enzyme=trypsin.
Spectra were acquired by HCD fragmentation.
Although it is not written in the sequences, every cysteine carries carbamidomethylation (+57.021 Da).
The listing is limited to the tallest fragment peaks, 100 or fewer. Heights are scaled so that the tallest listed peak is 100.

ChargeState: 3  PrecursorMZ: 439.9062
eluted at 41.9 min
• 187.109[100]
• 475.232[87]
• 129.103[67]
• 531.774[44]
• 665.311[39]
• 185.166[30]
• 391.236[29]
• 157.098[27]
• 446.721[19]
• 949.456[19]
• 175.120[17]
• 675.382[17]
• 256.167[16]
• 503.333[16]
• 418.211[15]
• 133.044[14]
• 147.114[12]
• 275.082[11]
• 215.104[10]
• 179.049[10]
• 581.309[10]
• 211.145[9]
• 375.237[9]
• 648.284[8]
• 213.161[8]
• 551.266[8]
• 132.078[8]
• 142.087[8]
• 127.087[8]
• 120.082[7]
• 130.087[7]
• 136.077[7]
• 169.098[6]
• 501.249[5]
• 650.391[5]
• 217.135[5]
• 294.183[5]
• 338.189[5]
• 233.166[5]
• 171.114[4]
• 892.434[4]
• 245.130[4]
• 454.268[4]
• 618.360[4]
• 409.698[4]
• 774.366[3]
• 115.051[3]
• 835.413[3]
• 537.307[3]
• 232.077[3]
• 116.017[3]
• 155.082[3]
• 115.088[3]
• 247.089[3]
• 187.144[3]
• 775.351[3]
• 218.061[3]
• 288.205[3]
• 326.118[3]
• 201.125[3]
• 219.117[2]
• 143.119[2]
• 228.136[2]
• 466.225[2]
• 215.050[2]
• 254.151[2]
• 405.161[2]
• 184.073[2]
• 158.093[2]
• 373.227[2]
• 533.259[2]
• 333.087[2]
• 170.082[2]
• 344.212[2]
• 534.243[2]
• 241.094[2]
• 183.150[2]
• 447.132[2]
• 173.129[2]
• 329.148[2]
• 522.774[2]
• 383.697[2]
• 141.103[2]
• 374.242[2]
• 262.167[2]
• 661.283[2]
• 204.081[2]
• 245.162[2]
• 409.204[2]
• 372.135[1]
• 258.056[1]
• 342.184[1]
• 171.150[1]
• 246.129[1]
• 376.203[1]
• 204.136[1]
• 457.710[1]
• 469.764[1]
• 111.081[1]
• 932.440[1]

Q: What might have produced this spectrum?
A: GVVLGGCGDKSIR
P(correct): 99%

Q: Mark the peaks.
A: 475.232 y9^2+ | 129.103 a2 | 531.774 y10^2+ | 185.166 int. VL-CO | 157.098 b2 | 446.721 y8^2+ | 949.456 y9 | 175.120 y1 | 675.382 y6 | 256.167 b3 | 503.333 y4 | 418.211 y7^2+ | 133.044 C(cam) immonium | 275.082 int. GGC | 581.309 y11^2+ | 375.237 y3 | 213.161 int. VL | 171.114 int. LG | 892.434 y8 | 618.360 y5 | 409.698 y7-NH3^2+ | 115.051 int. GG | 835.413 y7 | 218.061 int. GC | 288.205 y2 | 201.125 int. SI | 143.119 int. LG-CO | 228.136 int. LGG | 466.225 y9-H2O^2+ | 158.093 y1-NH3 | 333.087 int. CGD | 173.129 int. SI-CO | 522.774 y10-H2O^2+ | 409.204 y7-H2O^2+

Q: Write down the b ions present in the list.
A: b2 and b3.

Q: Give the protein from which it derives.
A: 4-aminobutyrate aminotransferase, mitochondrial (ABAT, P80404), residues 461 to 473.